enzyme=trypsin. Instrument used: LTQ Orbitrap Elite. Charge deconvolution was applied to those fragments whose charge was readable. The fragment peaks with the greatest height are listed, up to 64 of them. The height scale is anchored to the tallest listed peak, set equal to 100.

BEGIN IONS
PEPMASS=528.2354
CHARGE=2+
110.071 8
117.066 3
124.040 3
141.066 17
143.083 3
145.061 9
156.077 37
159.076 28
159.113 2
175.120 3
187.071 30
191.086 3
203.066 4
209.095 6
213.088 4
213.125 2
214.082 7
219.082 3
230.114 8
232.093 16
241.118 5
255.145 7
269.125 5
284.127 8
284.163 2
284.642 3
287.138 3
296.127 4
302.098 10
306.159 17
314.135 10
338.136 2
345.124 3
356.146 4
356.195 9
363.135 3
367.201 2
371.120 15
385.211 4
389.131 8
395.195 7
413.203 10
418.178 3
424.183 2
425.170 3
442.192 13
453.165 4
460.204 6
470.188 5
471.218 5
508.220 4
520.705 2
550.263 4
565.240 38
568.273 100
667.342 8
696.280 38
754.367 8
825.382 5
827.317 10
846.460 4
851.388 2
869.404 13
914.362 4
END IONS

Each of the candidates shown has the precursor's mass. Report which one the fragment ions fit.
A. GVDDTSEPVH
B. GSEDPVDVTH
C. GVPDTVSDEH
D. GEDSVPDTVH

Result: D, GEDSVPDTVH. Matching the b and y ions to the spectrum gives 4 for A, 6 for B, 1 for C and 12 for D.

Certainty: 99%
Matched peaks: immonium H = 110.071 | y1+ = 156.077 | a2+ = 159.076 | b2+ = 187.071 | internal DS = 203.066 | internal PD = 213.088 | y2+ = 255.145 | internal SVP = 284.163 | y5++ = 284.642 | internal PDT-H2O = 296.127 | b3+ = 302.098 | internal PDT = 314.135 | y3+ = 356.195 | b4-H2O+ = 371.120 | b4+ = 389.131 | internal VPDT = 413.203 | b5-H2O+ = 470.188 | y4+ = 471.218 | y5-H2O+ = 550.263 | y5+ = 568.273 | y6+ = 667.342 | y7+ = 754.367 | y8-H2O+ = 851.388 | y8+ = 869.404